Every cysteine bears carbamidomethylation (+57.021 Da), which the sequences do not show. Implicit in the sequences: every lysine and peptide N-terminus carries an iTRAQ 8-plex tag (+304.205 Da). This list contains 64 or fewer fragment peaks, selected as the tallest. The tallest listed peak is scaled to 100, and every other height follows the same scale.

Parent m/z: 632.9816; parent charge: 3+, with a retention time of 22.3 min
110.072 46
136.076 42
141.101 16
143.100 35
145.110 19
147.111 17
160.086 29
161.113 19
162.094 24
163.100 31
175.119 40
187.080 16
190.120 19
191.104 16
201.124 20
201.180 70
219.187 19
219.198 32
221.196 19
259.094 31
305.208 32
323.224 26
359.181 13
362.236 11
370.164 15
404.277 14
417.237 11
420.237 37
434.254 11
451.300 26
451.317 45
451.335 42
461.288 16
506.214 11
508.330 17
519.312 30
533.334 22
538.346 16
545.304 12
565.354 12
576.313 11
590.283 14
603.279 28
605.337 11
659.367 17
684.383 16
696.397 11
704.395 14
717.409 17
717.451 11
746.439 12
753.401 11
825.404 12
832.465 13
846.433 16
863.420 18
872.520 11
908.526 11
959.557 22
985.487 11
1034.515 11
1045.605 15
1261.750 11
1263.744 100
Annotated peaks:
- 175.119: y1
- 506.214: y4
- 603.279: y5
- 863.420: y7
- 420.237: b1
- 717.409: b4
- 846.433: b5
- 1034.515: b7
- 305.208: intact tag
Proposed sequence: DPTVETSFLPDSER (90%)
Calculated mass: 1895.9419 Da
Error: -10.0 ppm
Share of listed intensity explained: 15%
Cleavages seen: 7 of 13
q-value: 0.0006
Observed mass: 1895.923 Da
Residues the ladder does not order: P2-V4, T6-S7, F8-L9, D11-E13

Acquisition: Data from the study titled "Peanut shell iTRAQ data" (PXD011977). Organism(s): Arachis hypogaea. The sample: run type: fraction series; material: shell; extract: high-pH reversed-phase peptide fraction; itraq channels: mixed treatment conditions. The digest was prepared with trypsin. The mass spectrometer used for acquisition was TripleTOF 5600.